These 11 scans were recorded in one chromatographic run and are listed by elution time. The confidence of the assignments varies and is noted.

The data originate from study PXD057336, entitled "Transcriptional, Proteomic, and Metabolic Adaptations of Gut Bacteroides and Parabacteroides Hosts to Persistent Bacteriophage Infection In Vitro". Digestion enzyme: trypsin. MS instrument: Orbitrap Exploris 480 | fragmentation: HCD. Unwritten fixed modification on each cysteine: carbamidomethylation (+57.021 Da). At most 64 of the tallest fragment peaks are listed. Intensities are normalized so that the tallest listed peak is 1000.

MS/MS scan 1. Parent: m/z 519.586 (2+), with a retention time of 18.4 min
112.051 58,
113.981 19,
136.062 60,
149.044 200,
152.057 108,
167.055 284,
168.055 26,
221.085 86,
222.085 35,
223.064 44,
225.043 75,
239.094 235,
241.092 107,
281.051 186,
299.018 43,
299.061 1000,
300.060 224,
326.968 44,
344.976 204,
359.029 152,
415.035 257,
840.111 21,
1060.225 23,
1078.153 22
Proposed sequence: unknown

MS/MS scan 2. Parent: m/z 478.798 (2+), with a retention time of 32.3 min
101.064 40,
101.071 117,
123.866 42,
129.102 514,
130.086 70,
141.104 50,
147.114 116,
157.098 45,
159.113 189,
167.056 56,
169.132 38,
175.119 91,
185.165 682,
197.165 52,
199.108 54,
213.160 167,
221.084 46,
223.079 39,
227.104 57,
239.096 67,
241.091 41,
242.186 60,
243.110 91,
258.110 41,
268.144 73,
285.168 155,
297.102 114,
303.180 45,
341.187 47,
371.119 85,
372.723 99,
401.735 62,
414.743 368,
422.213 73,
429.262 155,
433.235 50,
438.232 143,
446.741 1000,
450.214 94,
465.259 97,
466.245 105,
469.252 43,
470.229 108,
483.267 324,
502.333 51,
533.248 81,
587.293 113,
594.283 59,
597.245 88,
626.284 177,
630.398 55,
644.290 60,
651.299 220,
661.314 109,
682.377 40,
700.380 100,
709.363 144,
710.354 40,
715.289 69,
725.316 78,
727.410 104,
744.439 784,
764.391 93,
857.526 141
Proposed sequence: VINQNLKK
Probability: 0.95
Fragment assignments: 744.44 (y(6)+), 185.17 (a(2)+), 129.10 (y(1)-H2O+), 213.16 (b(2)+), 429.26 (y(7)++), 438.23 (b(4)-NH3+), 857.53 (y(7)+), 101.07 (imm Q), 147.11 (y(1)+), 727.41 (y(6)-NH3+), 372.72 (y(6)++), 130.09 (y(1)-NH3+), 630.40 (y(5)+), 502.33 (y(4)+), 682.38 (b(6)+)

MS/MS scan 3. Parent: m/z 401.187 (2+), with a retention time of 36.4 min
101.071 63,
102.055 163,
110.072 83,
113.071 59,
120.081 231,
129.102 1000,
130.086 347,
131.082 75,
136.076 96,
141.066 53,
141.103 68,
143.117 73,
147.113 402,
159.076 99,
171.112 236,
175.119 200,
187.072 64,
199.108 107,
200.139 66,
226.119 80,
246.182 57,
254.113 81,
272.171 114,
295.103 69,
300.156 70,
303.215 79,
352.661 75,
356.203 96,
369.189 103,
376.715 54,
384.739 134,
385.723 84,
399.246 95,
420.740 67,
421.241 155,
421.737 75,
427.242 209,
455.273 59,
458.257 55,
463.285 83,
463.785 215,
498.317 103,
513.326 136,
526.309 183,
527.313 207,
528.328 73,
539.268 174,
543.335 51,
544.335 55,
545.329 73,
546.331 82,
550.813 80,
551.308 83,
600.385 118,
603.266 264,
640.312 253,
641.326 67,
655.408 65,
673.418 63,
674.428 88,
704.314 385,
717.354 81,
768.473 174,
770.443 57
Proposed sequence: no reliable match

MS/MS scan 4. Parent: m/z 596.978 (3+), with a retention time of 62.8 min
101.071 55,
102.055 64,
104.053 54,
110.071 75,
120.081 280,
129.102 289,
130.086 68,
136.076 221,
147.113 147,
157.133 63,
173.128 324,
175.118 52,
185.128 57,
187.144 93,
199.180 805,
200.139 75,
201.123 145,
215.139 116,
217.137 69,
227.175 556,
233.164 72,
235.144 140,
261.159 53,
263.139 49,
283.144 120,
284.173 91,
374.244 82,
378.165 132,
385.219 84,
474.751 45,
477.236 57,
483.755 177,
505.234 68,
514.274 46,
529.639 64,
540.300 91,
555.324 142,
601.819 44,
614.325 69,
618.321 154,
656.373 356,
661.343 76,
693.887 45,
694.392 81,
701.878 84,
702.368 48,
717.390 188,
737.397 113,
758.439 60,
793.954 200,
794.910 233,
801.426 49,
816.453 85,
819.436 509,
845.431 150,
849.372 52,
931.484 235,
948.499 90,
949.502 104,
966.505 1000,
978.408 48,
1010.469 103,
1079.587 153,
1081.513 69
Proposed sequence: VTDASIINISSEPMRR
Probability: 0.90
Fragment assignments: 173.13 (a(2)+), 794.91 (y(14)++), 845.43 (y(15)++), 201.12 (b(2)+), 737.40 (y(13)++), 701.88 (y(12)++), 102.06 (imm E), 104.05 (imm M), 175.12 (y(1)+), 601.82 (y(10)++)
Probably mixed in: ILFYTGLTHK, charge 2, m/z 596.84; its peaks: 147.11 (y(1)+), 227.18 (b(2)+), 284.17 (y(2)+), 374.24 (b(3)+), 385.22 (y(3)+), 555.32 (y(5)+), 656.37 (y(6)+), 819.44 (y(7)+), 966.51 (y(8)+), 1079.59 (y(9)+)

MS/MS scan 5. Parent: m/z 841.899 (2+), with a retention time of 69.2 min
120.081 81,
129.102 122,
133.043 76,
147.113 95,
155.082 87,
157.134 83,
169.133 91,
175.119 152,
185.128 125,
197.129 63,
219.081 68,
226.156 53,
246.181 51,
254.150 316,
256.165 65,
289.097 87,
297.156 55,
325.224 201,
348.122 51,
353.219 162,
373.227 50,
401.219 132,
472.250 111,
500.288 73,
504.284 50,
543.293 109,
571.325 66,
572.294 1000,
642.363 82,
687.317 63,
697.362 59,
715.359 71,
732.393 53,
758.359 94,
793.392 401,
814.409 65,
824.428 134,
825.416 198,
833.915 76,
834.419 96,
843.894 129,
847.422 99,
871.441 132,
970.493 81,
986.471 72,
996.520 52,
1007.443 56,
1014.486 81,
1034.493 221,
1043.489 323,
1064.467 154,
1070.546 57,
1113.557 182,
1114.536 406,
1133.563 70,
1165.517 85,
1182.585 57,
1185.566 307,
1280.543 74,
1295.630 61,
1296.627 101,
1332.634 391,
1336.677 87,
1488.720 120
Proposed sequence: unknown
Seems to contain ions of: IAALKEQFESQDTGCDDIDLTR, charge 3, m/z 842.40; its peaks: 175.12 (y(1)+), 185.13 (b(2)+), 256.17 (b(3)+), 732.39 (y(6)+), 1007.44 (y(8)+), 1064.47 (y(9)+), 1165.52 (y(10)+), 1280.54 (y(11)+)

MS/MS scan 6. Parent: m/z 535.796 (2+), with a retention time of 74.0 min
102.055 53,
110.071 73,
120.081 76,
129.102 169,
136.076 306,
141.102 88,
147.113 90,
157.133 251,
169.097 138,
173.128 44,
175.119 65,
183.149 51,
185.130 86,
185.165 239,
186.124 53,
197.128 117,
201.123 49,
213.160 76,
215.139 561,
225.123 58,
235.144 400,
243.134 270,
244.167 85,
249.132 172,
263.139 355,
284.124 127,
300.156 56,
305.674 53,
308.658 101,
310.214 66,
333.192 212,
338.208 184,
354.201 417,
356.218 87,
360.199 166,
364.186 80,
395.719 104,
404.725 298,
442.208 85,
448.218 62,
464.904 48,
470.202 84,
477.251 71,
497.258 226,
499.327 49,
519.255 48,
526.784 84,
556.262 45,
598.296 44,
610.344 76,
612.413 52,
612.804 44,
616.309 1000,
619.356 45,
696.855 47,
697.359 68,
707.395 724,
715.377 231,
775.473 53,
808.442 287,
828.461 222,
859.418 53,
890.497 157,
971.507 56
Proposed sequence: EIIVPADWK
Probability: 0.99
Fragment assignments: 616.31 (y(5)+), 215.14 (a(2)+), 243.13 (b(2)+), 715.38 (y(6)+), 828.46 (y(7)+), 333.19 (y(2)+), 338.21 (b(3)-H2O+), 129.10 (y(1)-H2O+), 284.12 (internal-PAD), 308.66 (y(5)++), 147.11 (y(1)+), 356.22 (b(3)+), 470.20 (internal-PADW), 697.36 (y(6)-H2O+), 310.21 (internal-IVP), 448.22 (y(3)+), 225.12 (b(2)-H2O+), 102.06 (a(1)+), 519.26 (y(4)+), 598.30 (y(5)-H2O+)

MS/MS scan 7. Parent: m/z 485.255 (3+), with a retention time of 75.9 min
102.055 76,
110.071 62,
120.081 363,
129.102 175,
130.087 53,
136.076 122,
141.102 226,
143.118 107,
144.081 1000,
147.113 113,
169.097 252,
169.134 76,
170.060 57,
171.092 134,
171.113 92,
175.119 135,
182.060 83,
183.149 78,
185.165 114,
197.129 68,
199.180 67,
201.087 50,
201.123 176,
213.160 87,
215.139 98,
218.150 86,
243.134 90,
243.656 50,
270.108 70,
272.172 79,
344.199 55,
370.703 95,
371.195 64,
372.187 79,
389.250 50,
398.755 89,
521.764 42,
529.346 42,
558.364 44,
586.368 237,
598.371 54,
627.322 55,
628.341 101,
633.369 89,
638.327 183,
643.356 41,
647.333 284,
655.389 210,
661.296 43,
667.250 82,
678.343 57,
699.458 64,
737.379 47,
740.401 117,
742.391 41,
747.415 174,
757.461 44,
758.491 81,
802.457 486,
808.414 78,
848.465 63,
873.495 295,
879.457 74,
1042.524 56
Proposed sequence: no reliable match

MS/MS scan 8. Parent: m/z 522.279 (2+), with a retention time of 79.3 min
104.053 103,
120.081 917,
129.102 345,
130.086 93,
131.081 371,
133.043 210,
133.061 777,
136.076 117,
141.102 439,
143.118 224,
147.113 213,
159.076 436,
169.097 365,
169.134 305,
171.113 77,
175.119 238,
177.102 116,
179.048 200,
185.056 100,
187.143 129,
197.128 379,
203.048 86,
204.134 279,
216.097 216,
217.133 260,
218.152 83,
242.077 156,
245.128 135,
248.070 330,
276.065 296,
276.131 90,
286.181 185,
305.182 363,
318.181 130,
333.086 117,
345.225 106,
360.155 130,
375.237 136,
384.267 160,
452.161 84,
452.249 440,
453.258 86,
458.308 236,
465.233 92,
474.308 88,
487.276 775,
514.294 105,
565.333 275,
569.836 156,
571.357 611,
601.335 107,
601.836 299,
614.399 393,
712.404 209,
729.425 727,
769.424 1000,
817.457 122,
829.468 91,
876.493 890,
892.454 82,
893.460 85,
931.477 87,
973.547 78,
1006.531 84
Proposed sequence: unidentified

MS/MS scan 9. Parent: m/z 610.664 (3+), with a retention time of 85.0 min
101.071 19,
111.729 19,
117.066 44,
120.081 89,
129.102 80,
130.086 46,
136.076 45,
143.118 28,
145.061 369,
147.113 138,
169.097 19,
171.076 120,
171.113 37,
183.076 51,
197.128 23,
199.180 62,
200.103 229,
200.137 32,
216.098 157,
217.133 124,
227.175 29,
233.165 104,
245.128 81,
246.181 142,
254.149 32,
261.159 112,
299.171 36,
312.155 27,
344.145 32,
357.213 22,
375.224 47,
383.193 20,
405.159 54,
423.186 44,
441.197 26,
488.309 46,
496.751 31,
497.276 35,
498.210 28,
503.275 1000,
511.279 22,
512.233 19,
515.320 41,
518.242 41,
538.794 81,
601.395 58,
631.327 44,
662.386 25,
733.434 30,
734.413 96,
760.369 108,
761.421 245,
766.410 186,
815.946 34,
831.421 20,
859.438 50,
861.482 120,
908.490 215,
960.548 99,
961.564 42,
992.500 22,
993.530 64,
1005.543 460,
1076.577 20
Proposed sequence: unidentified
Seems to contain ions of: SGAPFCLLEVK, charge 2, m/z 610.82; its peaks: 145.06 (b(2)+), 147.11 (y(1)+), 216.10 (b(3)+), 246.18 (y(2)+), 375.22 (y(3)+), 488.31 (y(4)+), 601.40 (y(5)+), 761.42 (y(6)+), 908.49 (y(7)+), 1005.54 (y(8)+), 1076.58 (y(9)+)

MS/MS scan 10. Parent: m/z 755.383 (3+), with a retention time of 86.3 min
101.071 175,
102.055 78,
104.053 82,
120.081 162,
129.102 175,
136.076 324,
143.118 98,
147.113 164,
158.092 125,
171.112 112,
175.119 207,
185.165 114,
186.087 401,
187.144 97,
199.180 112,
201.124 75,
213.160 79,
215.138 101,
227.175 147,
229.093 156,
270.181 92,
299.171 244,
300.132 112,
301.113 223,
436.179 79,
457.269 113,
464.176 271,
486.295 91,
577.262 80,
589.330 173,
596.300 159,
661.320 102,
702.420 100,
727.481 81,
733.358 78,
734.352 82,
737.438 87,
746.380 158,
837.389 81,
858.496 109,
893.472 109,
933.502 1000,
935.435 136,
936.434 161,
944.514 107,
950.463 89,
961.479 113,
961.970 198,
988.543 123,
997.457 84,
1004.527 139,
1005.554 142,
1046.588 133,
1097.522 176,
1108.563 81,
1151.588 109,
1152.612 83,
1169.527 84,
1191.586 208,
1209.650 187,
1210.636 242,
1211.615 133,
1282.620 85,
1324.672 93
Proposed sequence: TLTAVDSCLMVIDAAKGVEDR
Probability: 0.30
Other candidates: IHNHTRGKEHRPFTYEGGK - 0.25
Another sequence also explains some of the peaks.
Fragment assignments (top candidate): 1191.59 (b(11)+), 175.12 (y(1)+), 158.09 (y(1)-NH3+), 961.48 (b(9)+), 215.14 (b(2)+), 187.14 (a(2)+), 486.30 (b(5)+), 104.05 (imm M), 102.06 (imm E)

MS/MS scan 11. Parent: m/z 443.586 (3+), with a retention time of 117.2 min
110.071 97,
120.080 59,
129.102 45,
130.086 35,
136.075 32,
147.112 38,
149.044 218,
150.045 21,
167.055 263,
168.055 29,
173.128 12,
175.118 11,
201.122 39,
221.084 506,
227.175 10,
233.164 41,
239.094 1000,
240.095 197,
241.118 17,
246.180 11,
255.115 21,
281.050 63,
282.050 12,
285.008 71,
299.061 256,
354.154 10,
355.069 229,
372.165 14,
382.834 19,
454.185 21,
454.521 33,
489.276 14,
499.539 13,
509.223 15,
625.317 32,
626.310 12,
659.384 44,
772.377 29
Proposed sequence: unknown